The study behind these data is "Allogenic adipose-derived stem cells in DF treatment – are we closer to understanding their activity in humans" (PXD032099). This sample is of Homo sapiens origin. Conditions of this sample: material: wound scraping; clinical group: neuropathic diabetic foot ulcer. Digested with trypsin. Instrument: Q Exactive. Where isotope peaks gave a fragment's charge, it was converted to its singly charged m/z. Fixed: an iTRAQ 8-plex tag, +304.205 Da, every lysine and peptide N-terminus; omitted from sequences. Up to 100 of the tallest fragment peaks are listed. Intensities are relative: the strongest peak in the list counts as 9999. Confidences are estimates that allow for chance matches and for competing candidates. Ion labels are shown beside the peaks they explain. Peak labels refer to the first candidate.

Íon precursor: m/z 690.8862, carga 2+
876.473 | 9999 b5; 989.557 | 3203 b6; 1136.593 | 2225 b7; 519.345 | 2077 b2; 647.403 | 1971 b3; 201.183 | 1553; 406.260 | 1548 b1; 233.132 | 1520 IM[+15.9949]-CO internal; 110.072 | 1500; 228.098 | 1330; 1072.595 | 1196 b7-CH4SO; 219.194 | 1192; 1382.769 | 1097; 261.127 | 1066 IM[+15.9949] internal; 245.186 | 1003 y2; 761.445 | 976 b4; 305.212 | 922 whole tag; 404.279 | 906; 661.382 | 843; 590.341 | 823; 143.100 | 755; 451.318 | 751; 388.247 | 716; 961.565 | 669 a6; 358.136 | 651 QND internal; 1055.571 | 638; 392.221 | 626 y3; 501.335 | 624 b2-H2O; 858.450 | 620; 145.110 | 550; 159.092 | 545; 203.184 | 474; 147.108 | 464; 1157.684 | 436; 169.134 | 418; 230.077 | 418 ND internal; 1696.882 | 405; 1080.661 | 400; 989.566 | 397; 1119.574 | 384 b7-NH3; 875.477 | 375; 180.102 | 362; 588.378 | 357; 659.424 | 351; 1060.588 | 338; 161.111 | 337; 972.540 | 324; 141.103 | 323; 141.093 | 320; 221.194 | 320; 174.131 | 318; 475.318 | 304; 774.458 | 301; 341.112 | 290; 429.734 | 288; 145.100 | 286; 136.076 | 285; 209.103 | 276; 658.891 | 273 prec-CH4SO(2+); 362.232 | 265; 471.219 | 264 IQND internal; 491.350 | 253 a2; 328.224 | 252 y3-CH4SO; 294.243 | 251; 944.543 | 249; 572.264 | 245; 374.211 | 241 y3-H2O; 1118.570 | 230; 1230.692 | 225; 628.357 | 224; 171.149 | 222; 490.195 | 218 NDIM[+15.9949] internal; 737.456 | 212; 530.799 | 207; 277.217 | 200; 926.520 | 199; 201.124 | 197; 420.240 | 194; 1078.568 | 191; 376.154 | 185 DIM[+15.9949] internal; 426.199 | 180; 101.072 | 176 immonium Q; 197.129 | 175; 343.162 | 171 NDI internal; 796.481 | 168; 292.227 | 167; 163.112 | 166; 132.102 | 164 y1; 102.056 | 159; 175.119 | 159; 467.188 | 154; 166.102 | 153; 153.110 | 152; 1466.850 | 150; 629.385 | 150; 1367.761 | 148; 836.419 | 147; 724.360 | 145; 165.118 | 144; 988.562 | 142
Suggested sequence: TIQNDIM[+15.9949]LL
Certainty: almost certain, 99%
Other contenders: nothing close
Mods: oxidation on M7 | Elemental formula: C53[13C]7H105N14[15N]O19S | Calculated monoisotopic mass: 1379.7637 Da | Precursor mass error: -4.2 ppm | Explained intensity: 54% | Bonds covered: 8 of 8 | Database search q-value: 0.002 | Protein match: Cathepsin G (CTSG, P08311) | Position in protein: 104-112 | Taxon: Homo sapiens | Neutral mass: 1379.758 Da